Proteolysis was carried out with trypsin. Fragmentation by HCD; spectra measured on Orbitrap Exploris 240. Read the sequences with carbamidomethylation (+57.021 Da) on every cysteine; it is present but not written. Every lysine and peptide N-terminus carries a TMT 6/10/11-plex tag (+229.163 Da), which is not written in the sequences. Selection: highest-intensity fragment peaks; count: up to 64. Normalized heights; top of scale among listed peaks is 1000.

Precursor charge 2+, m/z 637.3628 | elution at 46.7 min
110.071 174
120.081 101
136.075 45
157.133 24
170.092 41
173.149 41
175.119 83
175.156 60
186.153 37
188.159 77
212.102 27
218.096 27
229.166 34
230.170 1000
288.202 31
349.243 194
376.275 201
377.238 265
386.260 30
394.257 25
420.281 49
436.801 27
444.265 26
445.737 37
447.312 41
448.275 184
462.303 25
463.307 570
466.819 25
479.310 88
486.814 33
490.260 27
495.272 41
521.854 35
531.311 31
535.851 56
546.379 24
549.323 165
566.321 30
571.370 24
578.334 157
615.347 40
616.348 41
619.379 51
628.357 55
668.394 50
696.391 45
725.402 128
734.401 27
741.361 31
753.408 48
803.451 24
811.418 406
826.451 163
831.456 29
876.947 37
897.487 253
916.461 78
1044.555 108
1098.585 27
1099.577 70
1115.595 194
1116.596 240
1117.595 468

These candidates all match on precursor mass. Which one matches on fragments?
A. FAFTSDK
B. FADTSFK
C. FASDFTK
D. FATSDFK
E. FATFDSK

Result: E, FATFDSK. Matched b and y ions stand at 7 for A, 5 for B, 5 for C, 7 for D and 11 for E.

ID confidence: confident, 99%
Assigned peaks: F immonium 120.081 | tag ion 230.170 | a1 349.243 | y1 376.275 | b1 377.238 | a2 420.281 | b2 448.275 | y2 463.307 | b3-H2O 531.311 | b3 549.323 | y3 578.334 | precursor-H2O 2+ 628.357 | a4 668.394 | b4 696.391 | y4 725.402 | b5 811.418 | y5 826.451 | y6 897.487